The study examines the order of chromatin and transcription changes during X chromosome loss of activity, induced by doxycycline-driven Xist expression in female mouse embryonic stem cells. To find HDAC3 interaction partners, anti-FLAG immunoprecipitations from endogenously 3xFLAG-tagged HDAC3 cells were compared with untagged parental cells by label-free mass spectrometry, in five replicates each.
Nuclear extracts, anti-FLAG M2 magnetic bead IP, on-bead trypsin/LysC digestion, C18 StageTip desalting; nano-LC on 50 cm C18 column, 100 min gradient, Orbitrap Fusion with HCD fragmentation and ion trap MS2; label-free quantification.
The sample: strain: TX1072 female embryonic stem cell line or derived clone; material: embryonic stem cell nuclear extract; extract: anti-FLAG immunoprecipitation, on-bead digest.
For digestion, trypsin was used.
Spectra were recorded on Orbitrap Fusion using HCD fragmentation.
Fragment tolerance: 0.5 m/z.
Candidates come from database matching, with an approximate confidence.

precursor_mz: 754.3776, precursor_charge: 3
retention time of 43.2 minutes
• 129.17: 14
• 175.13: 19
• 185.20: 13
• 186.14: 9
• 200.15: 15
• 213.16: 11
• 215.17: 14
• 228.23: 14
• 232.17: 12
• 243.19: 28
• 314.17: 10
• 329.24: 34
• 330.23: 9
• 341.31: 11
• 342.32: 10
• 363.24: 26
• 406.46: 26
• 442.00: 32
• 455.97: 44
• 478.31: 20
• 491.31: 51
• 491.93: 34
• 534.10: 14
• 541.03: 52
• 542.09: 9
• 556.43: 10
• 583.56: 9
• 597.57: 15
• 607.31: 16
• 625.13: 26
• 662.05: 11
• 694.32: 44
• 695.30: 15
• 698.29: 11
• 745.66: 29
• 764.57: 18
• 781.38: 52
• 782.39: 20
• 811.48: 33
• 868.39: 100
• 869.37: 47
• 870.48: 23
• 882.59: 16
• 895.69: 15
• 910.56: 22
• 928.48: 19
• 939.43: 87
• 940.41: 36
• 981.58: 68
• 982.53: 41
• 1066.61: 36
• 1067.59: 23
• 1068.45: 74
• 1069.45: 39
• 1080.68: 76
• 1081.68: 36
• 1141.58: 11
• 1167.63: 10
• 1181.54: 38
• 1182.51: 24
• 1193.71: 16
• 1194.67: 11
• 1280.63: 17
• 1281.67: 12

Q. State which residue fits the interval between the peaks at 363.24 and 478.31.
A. The distance between the peaks is 115.07, which fits the residue mass of aspartate (D), 115.03.

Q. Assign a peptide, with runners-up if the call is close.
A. LLRNGQEVAVLEASSSEDMGR
Estimated confidence: 99%

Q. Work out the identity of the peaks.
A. 175.13 (y(1)) | 215.17 (y(2)-NH3) | 232.17 (y(2)) | 363.24 (y(3)) | 406.46 (b(7)(2+)) | 455.97 (b(8)(2+)) | 478.31 (y(4)) | 491.31 (b(9)(2+)) | 541.03 (b(10)(2+)) | 597.57 (b(11)(2+)) | 607.31 (y(5)) | 662.05 (b(12)(2+)) | 694.32 (y(6)) | 695.30 (y(6) M+1) | 781.38 (y(7)) | 782.39 (y(7) M+1) | 811.48 (b(7)) | 868.39 (y(8)) | 869.37 (y(8) M+1) | 882.59 (a(8)) | 910.56 (b(8)) | 939.43 (y(9)) | 940.41 (y(9) M+1) | 981.58 (b(9)) | 982.53 (b(9) M+1) | 1068.45 (y(10)) | 1069.45 (y(10) M+1) | 1080.68 (b(10)) | 1081.68 (b(10) M+1) | 1181.54 (y(11)) | 1182.51 (y(11) M+1) | 1193.71 (b(11)) | 1194.67 (b(11) M+1) | 1280.63 (y(12)) | 1281.67 (y(12) M+1)

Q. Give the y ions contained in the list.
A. y1, y2, y3, y4, y5, y6, y7, y8, y9, y10, y11 and y12.

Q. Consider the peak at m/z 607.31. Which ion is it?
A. m/z 607.31: y(5), the last 5 residues (EDMGR), charge 1+.

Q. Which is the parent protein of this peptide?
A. Actin filament-associated protein 1 (Afap1, Q80YS6), residues 412 to 432.